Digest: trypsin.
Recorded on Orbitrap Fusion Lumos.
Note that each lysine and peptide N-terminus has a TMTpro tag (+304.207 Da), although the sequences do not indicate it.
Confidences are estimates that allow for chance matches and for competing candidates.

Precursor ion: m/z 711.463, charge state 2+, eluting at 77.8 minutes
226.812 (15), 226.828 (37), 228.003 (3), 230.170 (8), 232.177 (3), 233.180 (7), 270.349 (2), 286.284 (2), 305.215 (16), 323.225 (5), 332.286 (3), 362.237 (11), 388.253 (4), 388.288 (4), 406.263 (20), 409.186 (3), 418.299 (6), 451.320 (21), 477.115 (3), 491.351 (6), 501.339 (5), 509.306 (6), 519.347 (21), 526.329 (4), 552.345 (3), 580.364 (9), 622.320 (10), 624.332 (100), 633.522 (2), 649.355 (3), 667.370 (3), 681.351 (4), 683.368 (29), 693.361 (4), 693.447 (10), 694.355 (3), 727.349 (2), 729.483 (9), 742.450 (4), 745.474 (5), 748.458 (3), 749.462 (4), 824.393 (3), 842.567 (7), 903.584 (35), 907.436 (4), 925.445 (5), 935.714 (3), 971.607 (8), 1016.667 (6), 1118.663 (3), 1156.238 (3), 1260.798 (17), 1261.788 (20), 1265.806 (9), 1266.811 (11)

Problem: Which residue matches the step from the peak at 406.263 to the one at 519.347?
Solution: Peak-to-peak difference 113.084; matches leucine or isoleucine (L/I), residue mass 113.084.

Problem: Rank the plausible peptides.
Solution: TLPLLEK
Confidence: 0.95

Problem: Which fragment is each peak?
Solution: 903.584 y5 | 451.320 y1 | 519.347 b2 | 406.263 b1 | 305.215 intact tag | 693.447 y3 | 580.364 y2 | 729.483 b4 | 971.607 b6 | 842.567 b5 | 491.351 a2 | 1016.667 y6 | 501.339 b2-18

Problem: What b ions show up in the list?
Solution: b1, b2, b4, b5 and b6.

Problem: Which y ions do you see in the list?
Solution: y1, y2, y3, y5 and y6.

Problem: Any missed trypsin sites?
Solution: There are none.